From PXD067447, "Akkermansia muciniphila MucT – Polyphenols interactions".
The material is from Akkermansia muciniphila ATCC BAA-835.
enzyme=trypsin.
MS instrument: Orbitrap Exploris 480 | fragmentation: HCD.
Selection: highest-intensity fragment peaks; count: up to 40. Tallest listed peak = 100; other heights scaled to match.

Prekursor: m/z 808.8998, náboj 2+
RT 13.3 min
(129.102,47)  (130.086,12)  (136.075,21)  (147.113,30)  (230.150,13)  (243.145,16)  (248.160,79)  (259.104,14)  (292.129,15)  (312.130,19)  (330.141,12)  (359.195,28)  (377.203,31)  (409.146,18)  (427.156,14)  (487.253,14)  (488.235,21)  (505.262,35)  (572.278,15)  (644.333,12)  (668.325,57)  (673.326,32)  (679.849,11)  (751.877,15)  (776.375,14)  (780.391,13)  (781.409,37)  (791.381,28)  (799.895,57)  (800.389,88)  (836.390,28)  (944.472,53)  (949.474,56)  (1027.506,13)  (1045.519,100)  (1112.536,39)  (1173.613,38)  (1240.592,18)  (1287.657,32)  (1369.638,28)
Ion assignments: y1 +K at 147.113 | y2 +T at 248.160 | y3 +E at 377.203 | y4 +Q at 505.262 | y5 +Y at 668.325 | y6 +L at 781.409 | y7 +Y at 944.472 | y8 +T at 1045.519 | y9 +K at 1173.613 | y10 +N at 1287.657 | y10++ at 644.333 | y11++ +A at 679.849 | y13++ +GS at 751.877 | y14++ +G at 780.391 | b4 at 259.104 | b5 +A at 330.141 | b7 +NK at 572.278 | b8 +T at 673.326 | b9 +Y at 836.390 | b10 +L at 949.474 | b11 +Y at 1112.536 | b12 +Q at 1240.592 | b13 +E at 1369.638 | y1-H2O at 129.102 | y1-NH3 at 130.086 | y2-H2O at 230.150 | y3-H2O at 359.195 | y4-H2O at 487.253 | y4-NH3 at 488.235 | y8-H2O at 1027.506 | b5-H2O at 312.130 | b6-NH3 at 427.156 | precursor-H2O++ at 799.895 | precursor-NH3++ at 800.389 | int NK at 243.145 | int YQ at 292.129 | imm(Y) at 136.075
Proposed peptide: GGGSANKTYLYQETK 99%
Modified residues: none
Monoisotopic mass: 1615.7842 Da
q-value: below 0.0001
Taxon: Akkermansia muciniphila
Observed mass: 1615.785 Da
Residues the ladder does not order: G3-S4